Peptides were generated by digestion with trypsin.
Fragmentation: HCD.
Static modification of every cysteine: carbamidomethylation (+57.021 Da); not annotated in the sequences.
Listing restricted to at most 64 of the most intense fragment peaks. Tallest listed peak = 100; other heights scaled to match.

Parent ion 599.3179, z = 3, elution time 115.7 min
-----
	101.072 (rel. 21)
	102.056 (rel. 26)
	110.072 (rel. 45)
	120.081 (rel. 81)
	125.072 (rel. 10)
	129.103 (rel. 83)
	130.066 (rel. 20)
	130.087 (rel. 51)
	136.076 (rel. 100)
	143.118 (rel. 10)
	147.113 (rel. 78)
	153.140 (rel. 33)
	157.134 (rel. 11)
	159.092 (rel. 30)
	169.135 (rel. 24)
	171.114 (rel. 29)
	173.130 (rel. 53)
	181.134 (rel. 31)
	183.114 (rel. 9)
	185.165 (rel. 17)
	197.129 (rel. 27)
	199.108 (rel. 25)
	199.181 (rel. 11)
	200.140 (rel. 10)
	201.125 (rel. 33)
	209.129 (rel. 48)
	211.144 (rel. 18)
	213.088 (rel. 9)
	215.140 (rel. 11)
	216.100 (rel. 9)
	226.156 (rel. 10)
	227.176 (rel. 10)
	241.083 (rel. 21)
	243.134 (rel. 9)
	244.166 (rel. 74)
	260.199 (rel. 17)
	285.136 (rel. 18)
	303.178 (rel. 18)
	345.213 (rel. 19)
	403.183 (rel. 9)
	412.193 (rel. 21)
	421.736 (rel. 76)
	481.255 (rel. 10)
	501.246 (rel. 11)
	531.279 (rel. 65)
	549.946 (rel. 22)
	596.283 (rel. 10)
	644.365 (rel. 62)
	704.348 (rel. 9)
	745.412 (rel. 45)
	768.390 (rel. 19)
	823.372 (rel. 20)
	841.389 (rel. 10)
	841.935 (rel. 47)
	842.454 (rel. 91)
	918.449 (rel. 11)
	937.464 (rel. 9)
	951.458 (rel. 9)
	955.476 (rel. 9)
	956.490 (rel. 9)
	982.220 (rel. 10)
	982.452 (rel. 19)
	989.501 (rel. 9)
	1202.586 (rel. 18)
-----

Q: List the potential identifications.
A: IPVFHN(deam)GSTPTLGETPK [99%]

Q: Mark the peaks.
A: y1 147.113 | y2 244.166 | y3 345.213 | y5 531.279 | y6 644.365 | y7 745.412 | y8 842.454 | y8++ 421.736 | y12 1202.586 | y16++ 841.935 | b2 211.144 | y1-H2O 129.103 | y1-NH3 130.087 | y2-H2O 226.156 | int. LG-CO 143.118 | int. PV-CO 169.135 | int. LG 171.114 | int. PV 197.129 | int. TP 199.108 | int. TL 215.140 | int. FH 285.136 | int. PVFH 481.255 | int. PVFHN(deam) 596.283 | Imm-E 102.056 | Imm-H 110.072 | Imm-F 120.081

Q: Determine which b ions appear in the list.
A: b2.